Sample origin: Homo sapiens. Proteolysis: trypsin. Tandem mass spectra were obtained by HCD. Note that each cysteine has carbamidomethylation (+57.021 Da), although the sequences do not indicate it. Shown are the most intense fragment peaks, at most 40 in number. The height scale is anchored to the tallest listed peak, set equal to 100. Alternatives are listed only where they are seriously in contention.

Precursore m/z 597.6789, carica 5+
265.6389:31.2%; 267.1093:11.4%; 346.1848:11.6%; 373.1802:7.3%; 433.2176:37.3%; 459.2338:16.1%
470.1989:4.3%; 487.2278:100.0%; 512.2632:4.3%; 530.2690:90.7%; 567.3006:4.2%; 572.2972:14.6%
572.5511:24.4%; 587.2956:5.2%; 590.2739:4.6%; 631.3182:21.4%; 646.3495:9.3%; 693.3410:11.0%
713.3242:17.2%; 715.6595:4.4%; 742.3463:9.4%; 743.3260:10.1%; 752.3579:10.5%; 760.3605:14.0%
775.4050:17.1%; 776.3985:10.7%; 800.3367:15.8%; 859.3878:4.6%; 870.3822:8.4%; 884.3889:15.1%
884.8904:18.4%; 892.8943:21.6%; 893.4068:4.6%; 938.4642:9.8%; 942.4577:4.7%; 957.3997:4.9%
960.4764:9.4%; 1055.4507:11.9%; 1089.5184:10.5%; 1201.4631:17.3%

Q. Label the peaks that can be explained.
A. 346.18 y3 | 433.22 y4 | 530.27 y5 | 265.64 y5++ | 631.32 y6 | 760.36 y7 | 960.48 y9 | 1089.52 y10 | 373.18 b3 | 487.23 b4 | 713.32 b6 | 957.40 b8 | 1201.46 b10 | 800.34 b13++ | 884.39 b15++ | 742.35 b19+++ | 512.26 y5-H2O | 942.46 y9-H2O | 470.20 b4-NH3 | 459.23 a4 | 884.89 b15++ isotope

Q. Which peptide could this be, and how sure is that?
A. SRENPEEDEDQRNPAKESLETPSNGR, almost certain, 99%

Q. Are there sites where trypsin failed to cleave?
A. The chain stayed uncut after R2, R12 and K16, which makes 3.

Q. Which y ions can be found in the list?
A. y3, y4, y5, y6, y7, y9 and y10.

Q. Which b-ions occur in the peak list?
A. b3, b4, b6, b8, b10, b13, b15 and b19.